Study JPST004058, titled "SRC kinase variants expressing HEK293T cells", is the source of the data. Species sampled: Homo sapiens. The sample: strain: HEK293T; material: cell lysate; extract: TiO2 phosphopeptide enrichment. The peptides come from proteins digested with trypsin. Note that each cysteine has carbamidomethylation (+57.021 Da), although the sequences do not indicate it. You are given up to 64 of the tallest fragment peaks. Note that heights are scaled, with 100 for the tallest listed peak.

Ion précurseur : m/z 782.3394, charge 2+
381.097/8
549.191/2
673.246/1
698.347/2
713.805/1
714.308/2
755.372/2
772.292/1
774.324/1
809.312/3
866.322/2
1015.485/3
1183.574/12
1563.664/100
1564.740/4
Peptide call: HY(+79.97)PAPYGPGPGQDK
Confidence: 0.90
Alternative assignments: n/a
Modifications: phosphorylation on Y2; Formula: C68H95N18O23P; Monoisotopic mass: 1562.6555 Da; Precursor error: +5.6 ppm; Protein: Homeobox protein Hox-B6 (HOXB6, P17509); Location: 38-51; Protein's organism: Homo sapiens; Precursor neutral mass: 1562.664 Da
Annotated peaks: [(698.35, "y7"), (755.37, "y8"), (1015.49, "y10"), (1183.57, "y12"), (713.81, "y13^2+"), (381.10, "b2"), (549.19, "b4"), (809.31, "b6"), (866.32, "b7"), (1563.66, "prec")]